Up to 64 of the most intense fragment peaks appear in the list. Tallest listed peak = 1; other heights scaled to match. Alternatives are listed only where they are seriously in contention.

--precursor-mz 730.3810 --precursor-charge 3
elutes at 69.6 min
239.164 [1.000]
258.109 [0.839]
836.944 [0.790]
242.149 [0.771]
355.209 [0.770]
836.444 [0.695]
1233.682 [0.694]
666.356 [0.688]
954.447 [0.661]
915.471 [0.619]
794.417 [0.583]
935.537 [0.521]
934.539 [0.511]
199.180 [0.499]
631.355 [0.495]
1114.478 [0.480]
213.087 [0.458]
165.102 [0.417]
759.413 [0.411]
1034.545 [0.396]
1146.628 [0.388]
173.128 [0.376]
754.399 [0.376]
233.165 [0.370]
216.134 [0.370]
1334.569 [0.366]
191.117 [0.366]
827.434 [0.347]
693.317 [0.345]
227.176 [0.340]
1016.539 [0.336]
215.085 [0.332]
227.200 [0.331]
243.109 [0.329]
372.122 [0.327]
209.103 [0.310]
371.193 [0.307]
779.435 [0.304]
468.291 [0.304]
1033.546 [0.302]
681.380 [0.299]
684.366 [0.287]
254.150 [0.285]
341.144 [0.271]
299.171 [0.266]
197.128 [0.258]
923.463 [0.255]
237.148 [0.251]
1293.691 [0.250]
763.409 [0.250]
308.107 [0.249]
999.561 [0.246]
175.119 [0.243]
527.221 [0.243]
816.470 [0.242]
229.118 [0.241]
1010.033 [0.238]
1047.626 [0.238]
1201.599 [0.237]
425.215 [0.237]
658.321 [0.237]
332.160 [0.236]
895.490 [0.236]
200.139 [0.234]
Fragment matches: b3 = 258.109, y14^2+ isotope = 836.944, y14^2+ = 836.444, y14-H2O^2+ = 827.434, b4 = 371.193
Best hit: AGEIFPASVLRFDFISKYE [0.60]
Observed mass: 2188.121 Da
Probably mixed in: LQINQSIIFC[Carbamidomethyl]NSTQRVELLAKKITELGYC[Carbamidomethyl]C[Carbamidomethyl]YYIHAK [z=6] - b2 = 242.149, y3 = 355.209, y4 = 468.291, y5 = 631.355, b6 = 684.366, y6 = 794.417, y7 = 954.447, y8 = 1114.478, y10 = 1334.569

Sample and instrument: Sample: Drosophila melanogaster. The sample: material: ovary; extract: streptavidin-enriched biotinylated peptides. Proteolytic enzyme: trypsin. Fragment spectra were generated by HCD and measured on Orbitrap Eclipse.